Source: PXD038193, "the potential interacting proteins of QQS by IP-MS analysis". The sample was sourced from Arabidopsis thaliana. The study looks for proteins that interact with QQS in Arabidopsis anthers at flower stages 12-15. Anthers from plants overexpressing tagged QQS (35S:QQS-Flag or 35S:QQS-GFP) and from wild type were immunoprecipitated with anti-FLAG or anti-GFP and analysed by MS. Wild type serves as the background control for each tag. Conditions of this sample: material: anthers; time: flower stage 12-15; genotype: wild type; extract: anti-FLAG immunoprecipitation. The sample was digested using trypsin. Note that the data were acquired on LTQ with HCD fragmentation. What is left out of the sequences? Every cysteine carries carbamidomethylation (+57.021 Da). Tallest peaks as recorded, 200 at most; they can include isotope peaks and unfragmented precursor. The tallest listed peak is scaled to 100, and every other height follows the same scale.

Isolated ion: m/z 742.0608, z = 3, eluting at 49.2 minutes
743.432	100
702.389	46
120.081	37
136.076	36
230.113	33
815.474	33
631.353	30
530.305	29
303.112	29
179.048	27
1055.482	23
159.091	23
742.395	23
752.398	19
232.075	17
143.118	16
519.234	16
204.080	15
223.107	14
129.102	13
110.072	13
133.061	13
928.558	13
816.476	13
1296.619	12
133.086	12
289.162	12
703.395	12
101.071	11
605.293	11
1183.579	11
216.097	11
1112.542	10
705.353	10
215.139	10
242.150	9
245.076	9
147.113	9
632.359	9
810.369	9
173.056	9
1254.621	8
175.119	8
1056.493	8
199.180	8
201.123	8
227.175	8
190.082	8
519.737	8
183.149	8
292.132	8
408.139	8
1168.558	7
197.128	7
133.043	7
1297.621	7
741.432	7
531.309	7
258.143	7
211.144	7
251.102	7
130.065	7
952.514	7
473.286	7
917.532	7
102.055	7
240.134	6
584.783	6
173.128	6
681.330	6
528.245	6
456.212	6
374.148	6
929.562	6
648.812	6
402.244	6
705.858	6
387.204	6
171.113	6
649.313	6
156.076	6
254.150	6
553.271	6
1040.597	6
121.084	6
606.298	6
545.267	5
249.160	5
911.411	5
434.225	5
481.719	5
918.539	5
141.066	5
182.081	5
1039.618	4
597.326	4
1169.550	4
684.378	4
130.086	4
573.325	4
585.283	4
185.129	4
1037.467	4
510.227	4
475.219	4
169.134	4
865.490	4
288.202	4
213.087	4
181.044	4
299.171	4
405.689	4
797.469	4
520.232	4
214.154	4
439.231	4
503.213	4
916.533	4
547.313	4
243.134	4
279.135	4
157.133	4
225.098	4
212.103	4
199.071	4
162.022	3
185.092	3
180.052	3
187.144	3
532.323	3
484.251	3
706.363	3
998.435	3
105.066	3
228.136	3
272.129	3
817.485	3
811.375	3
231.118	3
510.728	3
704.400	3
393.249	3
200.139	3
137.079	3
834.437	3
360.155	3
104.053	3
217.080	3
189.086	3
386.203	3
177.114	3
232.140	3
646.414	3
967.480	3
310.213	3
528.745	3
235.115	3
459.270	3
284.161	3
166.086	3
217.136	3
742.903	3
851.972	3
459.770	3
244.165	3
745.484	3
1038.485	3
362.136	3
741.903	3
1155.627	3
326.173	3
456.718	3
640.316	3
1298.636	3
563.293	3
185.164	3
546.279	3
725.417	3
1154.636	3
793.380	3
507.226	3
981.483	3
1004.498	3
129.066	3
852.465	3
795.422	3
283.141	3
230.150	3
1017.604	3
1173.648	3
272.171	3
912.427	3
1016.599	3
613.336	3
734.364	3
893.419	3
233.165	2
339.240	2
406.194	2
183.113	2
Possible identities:
* HSTLNQETSGLQILATGALGGR: 99%
PTMs: none | Theoretical neutral mass: 2223.1608 Da | Share of listed intensity explained: 37% | Backbone bonds with an ion: 18 of 21 | Organism: Arabidopsis thaliana | Stretches of unproven order: H1-S2, T3-L4, S9-G10
Peak identities: immonium Q at 101.071, immonium E at 102.055, immonium H at 110.072, y1 at 175.119, internal-ATG-H2O at 212.103, b2 at 225.098, internal-LGG at 228.136, internal-ATG at 230.113, internal-ATG 13C at 231.118, y2 at 232.140, internal-SGL-H2O at 240.134, internal-GAL at 242.150, internal-SGL at 258.143, y3 at 289.162, internal-GLQ at 299.171, internal-SGLQ at 386.203, y4 at 402.244, b7^2 at 405.689, b7^2 13C at 406.194, b4 at 439.231, b8^2 at 456.212, b8^2 13C at 456.718, y5 at 473.286, b10-H2O^2 at 519.234, b10-H2O^2 13C at 519.737, b10^2 at 528.245, b10^2 13C at 528.745, y6 at 530.305, y6 13C at 531.309, b5 at 553.271, b11^2 at 584.783, b11^2 13C at 585.283, y7-H2O at 613.336, y7 at 631.353, y7 13C at 632.359, b12^2 at 648.812, b12^2 13C at 649.313, b6 at 681.330, y8-H2O at 684.378, y8 at 702.389, y8 13C at 703.395, y8 13C2 at 704.400, b13^2 at 705.353, b13^2 13C at 705.858, b13^2 13C2 at 706.363, y9-H2O at 797.469, b7 at 810.369, b7 13C at 811.375, y9 at 815.474, y9 13C at 816.476, y9 13C2 at 817.485, b8-H2O at 893.419, b8 at 911.411, y10 at 928.558, y10 13C at 929.562, b10-H2O at 1037.467, b10 at 1055.482, b10 13C at 1056.493, b11 at 1168.558, b12 at 1296.619, b12 13C at 1297.621